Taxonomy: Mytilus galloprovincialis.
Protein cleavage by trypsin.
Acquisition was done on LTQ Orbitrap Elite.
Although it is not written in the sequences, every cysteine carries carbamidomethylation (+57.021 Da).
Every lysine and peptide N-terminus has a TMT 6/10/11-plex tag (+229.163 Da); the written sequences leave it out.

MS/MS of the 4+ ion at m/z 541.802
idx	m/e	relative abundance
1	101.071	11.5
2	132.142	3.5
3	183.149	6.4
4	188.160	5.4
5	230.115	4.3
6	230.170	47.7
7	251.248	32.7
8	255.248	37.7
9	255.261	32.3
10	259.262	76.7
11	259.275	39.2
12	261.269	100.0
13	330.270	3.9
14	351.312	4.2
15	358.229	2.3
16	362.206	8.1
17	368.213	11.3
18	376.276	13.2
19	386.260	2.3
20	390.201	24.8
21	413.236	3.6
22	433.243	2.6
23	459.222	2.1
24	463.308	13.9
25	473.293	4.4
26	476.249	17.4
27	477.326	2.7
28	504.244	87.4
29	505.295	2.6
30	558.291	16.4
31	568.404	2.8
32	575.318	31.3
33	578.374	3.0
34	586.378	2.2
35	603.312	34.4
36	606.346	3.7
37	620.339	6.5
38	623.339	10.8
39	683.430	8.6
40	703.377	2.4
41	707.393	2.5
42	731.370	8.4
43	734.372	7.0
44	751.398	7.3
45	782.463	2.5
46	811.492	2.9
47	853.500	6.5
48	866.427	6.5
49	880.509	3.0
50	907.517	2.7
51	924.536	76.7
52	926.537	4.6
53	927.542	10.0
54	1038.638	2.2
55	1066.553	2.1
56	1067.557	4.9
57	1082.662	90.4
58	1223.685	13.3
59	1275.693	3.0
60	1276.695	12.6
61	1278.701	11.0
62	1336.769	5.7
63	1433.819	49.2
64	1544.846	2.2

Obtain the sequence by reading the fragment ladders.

The precursor m/z of 541.802 at charge 4+ translates to a neutral mass of 2163.179 Da.

y series from the C-terminal end, starting value H2O + H+ (19.018):
y1 376.276: +357.258 = K(+229.16)
y2 463.308: +87.032 = S
y3 623.339: +160.031 = C(+57.02)
y4 751.398: +128.059 = Q
y5 866.427: +115.029 = D
y6 1223.685: +357.258 = K(+229.16)
y7 1336.769: +113.084 = L/I
y8 1433.819: +97.050 = P
End of the y ladder to MH+: 730.37 = unidentified residues

b ladder as read from the N-terminus, with a proton (1.007) as the base:
b1 390.201: +389.194 = C(+57.02) with the terminal +229.16
b2 504.244: +114.043 = N
b3 603.312: +99.068 = V
b4 731.370: +128.058 = Q

The peptide that matches is CNVQPIKDQCSK, with a calculated mass of 2163.175 Da. The ladders do not distinguish L from I.

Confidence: 0.99
Identified fragments:
Imm-Q	101.071
whole tag	230.170
a1	362.206
y1	376.276
b1	390.201
y2	463.308
a2	476.249
b2	504.244
internal-PIK	568.404
a3	575.318
internal-IKD	586.378
b3	603.312
y3	623.339
internal-PIKD	683.430
a4	703.377
b4	731.370
y4-17	734.372
y4	751.398
internal-PIKDQ	811.492
y5	866.427
y6	1223.685
y7	1336.769
y8	1433.819
y9-17	1544.846